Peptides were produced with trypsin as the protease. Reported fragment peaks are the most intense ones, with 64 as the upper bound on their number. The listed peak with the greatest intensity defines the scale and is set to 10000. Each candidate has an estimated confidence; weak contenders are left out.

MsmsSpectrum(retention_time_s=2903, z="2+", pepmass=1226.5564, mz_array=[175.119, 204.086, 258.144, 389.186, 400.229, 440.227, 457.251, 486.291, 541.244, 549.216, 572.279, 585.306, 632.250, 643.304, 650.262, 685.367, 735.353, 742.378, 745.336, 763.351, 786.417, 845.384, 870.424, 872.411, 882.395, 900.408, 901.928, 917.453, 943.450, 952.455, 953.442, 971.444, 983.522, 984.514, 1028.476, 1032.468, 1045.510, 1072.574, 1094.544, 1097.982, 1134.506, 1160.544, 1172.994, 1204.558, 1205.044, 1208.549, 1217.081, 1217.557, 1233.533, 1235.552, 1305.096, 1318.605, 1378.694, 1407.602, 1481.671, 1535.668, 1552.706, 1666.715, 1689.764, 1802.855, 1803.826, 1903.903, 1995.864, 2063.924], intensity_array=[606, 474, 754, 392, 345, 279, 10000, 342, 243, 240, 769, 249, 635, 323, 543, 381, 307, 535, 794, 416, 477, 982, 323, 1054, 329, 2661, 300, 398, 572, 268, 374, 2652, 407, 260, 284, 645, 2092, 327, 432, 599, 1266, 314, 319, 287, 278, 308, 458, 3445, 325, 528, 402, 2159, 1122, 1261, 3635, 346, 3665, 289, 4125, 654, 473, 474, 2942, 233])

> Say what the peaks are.
* 175.12 = y1 +R
* 400.23 = y3 +PQ
* 457.25 = y4 +G
* 572.28 = y5 +D
* 685.37 = y6 +L
* 786.42 = y7 +T
* 917.45 = y8 +M
* 1045.51 = y9 +Q
* 1160.54 = y10 +D
* 1217.56 = y11 +G
* 1318.61 = y12 +T
* 1481.67 = y13 +Y
* 1552.71 = y14 +A
* 1689.76 = y15 +H
* 845.38 = y15++
* 1802.86 = y16 +I
* 901.93 = y16++
* 1903.90 = y17 +T
* 952.46 = y17++
* 2063.92 = y18 +C(+57.02)
* 1032.47 = y18++
* 1097.98 = y19++ +M
* 258.14 = b3 +SGI
* 389.19 = b4 +M
* 549.22 = b5 +C(+57.02)
* 650.26 = b6 +T
* 763.35 = b7 +I
* 900.41 = b8 +H
* 971.44 = b9 +A
* 1134.51 = b10 +Y
* 1235.55 = b11 +T
* 1407.60 = b13 +GD
* 1535.67 = b14 +Q
* 1666.72 = b15 +M
* 1995.86 = b18 +TLD
* 440.23 = y4-NH3
* 1028.48 = y9-NH3
* 943.45 = y17-H2O++
* 632.25 = b6-H2O
* 745.34 = b7-H2O
* 882.40 = b8-H2O
* 953.44 = b9-H2O
* 735.35 = a7
* 872.41 = a8

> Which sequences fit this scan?
SGIMC(+57.02)TIHAYTGDQMTLDGPQR
Estimated confidence: 99%
Could also be: none